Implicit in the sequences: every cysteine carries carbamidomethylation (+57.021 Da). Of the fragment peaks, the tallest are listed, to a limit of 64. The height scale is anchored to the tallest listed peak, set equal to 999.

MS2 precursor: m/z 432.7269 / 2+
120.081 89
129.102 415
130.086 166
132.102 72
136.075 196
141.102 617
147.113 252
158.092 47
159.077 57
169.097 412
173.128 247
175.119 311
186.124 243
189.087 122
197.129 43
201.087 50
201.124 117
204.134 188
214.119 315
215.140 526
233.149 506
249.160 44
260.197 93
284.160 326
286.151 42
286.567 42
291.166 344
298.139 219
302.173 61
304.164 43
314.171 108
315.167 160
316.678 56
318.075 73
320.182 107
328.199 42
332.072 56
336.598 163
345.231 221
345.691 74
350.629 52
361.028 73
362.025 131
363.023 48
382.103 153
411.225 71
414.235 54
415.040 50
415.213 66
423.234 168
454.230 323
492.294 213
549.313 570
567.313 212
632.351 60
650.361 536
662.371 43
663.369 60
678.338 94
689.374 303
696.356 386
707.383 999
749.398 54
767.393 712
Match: PAEIYSGK
Confidence in the match: 0.99
Calculated mass: 863.4389 Da | Precursor mass error: +0.4 ppm | Explained intensity: 41% | Backbone bonds with an ion: 7 of 7 | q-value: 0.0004 | Protein: Integrin beta (LOC127368572, A0A8P4KS23) | Location: 562-569
Assignments: y1-H2O+ at 129.102, y1-NH3+ at 130.086, Y immonium at 136.075, a2+ at 141.102, y1+ at 147.113, b2+ at 169.097, y2-H2O+ at 186.124, internal-AE at 201.087, y2+ at 204.134, y5++ at 284.160, y3+ at 291.166, b3+ at 298.139, internal-AEI at 314.171, b4+ at 411.225, y4+ at 454.230, y5+ at 567.313, y6+ at 696.356, y7+ at 767.393

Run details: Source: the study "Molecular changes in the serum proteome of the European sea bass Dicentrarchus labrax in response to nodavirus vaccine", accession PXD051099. Species of origin: Dicentrarchus labrax. The study characterises the serum proteome of European sea bass by shotgun proteomics and compares serum from fish vaccinated against red-spotted grouper nervous necrosis nodavirus (RGNNV) with serum from unvaccinated fish. Recorded for this sample: material: blood serum. Peptides were produced with trypsin as the protease. Mass spectrometer: Orbitrap Exploris 480.